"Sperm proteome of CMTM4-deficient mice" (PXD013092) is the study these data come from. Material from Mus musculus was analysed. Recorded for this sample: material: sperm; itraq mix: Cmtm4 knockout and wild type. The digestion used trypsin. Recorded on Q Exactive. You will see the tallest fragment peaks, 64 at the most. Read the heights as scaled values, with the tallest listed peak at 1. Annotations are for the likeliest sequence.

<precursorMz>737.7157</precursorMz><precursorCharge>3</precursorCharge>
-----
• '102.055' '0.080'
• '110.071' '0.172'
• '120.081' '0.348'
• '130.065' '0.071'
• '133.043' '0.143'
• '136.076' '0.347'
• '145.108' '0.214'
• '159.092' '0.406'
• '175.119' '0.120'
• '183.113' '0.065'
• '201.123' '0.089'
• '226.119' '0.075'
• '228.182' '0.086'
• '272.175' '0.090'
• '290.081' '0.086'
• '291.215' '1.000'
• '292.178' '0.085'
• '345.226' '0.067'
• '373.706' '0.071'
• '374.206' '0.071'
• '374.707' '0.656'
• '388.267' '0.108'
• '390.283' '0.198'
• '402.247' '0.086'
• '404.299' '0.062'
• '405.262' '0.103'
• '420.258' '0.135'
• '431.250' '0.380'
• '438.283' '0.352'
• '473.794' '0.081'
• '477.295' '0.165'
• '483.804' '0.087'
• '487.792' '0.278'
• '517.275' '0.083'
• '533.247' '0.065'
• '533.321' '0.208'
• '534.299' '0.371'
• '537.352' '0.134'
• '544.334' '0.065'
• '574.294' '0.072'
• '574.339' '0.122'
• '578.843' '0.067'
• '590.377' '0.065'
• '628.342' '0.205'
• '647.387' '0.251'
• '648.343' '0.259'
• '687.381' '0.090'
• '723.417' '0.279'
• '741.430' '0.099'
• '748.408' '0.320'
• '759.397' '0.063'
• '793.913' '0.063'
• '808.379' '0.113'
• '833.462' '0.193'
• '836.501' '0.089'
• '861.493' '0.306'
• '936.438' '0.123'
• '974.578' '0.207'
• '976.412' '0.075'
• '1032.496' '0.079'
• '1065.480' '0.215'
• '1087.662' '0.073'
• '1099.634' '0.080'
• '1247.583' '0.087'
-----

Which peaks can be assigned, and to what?
y1 (291.215) | y2 (420.258) | y3 (534.299) | y4 (647.387) | y5 (833.462) | b1 (292.178) | b2 (405.262) | b3 (533.321) | b4 (648.343) | b5 (808.379) | b6 (936.438) | b7 (1065.480) | y2-18 (402.247) | y3-17 (517.275) | b9-18 (1247.583) | imm. E (102.055) | imm. F (120.081) | imm. C(cam) (133.043) | imm. W (159.092) | intact tag (145.108)

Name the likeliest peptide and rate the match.
[iTRAQ4plex]-FLQDC[Carbamidomethyl]QELSLWINEK[iTRAQ4plex] (confidence 0.99)

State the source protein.
Spectrin beta chain, non-erythrocytic 1 (Sptbn1, Q62261), residues 1280 to 1294.